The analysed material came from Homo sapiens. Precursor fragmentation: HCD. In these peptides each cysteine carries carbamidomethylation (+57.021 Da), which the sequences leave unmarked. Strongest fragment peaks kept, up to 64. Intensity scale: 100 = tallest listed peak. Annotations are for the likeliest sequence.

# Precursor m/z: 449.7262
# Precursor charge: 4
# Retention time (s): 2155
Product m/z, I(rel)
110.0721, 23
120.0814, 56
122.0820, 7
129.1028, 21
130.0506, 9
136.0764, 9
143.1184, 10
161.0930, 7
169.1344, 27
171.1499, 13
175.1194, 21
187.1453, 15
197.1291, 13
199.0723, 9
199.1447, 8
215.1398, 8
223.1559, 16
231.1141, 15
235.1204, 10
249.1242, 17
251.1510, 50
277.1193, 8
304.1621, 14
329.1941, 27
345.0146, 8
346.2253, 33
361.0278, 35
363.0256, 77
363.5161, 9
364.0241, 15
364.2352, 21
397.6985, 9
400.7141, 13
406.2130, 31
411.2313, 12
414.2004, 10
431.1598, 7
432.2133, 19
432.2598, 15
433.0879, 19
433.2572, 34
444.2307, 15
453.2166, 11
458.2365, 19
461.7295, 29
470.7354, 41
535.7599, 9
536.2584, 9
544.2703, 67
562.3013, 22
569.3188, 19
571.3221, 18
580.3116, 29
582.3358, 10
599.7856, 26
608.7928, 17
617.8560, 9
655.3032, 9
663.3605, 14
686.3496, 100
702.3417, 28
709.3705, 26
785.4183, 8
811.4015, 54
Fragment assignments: 110.0721 -> immonium H; 120.0814 -> immonium F; 175.1194 -> y1; 223.1559 -> a2; 249.1242 -> internal-EF-CO; 251.1510 -> b2; 277.1193 -> internal-EF; 304.1621 -> y2; 346.2253 -> b3-H2O; 364.2352 -> b3; 397.6985 -> y6-NH3++; 406.2130 -> y6++; 432.2598 -> y3; 433.2572 -> b4-H2O; 461.7295 -> y7-H2O++; 470.7354 -> y7++; 535.7599 -> y8-NH3++; 536.2584 -> y8-NH3++ 13C; 544.2703 -> y8++; 562.3013 -> b5-H2O; 569.3188 -> y4; 580.3116 -> b5; 599.7856 -> y9-H2O++; 608.7928 -> y9++
Interpretation: HLLSEEFENQHKER (confidence 0.99)
Formula: C77H118N24O26
Bond coverage: 10 of 13
Protein: Probable methyltransferase-like protein 25 (METTL25, Q8N6Q8)
Protein positions: 415-428
Measured neutral mass: 1794.876 Da
Order not fixed by the main ion series: H1-L2, S4-E5, N9-Q10